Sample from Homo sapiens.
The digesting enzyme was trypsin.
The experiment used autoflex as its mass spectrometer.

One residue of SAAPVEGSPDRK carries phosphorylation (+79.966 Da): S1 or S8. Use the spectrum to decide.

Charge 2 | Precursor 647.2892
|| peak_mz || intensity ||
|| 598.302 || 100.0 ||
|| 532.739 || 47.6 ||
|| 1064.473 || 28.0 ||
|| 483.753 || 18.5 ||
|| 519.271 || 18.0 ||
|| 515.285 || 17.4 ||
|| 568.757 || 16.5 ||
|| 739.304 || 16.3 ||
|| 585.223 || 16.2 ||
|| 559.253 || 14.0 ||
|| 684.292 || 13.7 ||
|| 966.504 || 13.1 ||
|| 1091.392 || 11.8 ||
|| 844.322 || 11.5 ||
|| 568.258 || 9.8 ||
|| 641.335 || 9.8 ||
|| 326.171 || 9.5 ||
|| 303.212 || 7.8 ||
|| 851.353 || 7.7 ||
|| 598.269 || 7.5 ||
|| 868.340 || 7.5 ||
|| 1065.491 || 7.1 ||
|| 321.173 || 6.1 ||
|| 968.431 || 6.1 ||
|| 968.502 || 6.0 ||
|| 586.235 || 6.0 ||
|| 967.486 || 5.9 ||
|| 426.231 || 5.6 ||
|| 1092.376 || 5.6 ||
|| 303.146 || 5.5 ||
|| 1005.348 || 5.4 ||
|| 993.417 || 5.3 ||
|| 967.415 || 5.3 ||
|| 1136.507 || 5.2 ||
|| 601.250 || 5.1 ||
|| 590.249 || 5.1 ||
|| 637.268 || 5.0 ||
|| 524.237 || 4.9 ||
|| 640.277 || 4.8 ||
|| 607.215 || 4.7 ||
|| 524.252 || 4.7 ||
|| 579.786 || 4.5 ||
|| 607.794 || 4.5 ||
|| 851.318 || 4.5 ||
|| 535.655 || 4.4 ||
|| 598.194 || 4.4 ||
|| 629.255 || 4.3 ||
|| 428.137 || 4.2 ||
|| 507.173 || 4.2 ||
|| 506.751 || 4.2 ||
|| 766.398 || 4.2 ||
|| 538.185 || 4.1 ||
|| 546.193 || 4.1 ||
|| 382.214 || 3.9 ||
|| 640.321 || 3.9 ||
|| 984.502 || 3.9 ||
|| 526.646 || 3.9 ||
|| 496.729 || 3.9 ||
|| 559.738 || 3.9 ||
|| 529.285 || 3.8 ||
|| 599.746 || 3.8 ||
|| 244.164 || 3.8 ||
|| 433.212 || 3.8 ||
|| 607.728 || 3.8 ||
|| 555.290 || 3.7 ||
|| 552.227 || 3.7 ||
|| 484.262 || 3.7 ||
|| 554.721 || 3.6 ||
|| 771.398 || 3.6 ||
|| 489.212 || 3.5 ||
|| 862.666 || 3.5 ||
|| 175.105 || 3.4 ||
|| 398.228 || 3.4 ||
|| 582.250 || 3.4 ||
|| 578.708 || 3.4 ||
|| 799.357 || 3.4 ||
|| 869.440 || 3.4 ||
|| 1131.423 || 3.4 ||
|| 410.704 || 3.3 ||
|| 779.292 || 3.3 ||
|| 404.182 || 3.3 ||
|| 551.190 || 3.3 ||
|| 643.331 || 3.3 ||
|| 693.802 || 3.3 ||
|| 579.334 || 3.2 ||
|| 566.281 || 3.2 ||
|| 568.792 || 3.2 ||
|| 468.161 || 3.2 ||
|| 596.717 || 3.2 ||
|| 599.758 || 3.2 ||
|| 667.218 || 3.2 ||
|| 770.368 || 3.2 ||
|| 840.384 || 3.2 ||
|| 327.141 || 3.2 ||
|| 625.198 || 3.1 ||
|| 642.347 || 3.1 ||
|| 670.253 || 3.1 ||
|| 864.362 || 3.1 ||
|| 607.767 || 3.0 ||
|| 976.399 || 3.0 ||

Modification site S8, peptide SAAPVEGS(ph)PDRK. Checked against y_9^2 at 532.739, y_6 at 739.304 and y_9 at 1064.473: S8 fits, no fit for S1.

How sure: 99%
Ions assigned:
* 303.21 = y_2
* 321.17 = y_6-H3PO4^2
* 326.17 = int(PVE)
* 426.23 = b_5
* 483.75 = y_9-H3PO4^2
* 515.29 = y_4
* 519.27 = y_10-H3PO4^2
* 532.74 = y_9^2
* 559.25 = y_10-H2O^2
* 559.74 = y_10-NH3^2
* 568.26 = y_10^2
* 598.30 = p-H3PO4^2
* 641.34 = y_6-H3PO4
* 739.30 = y_6
* 770.37 = y_7-H3PO4
* 779.29 = b_8
* 851.32 = y_7-NH3
* 868.34 = y_7
* 869.44 = y_8-H3PO4
* 966.50 = y_9-H3PO4
* 967.42 = y_8
* 1064.47 = y_9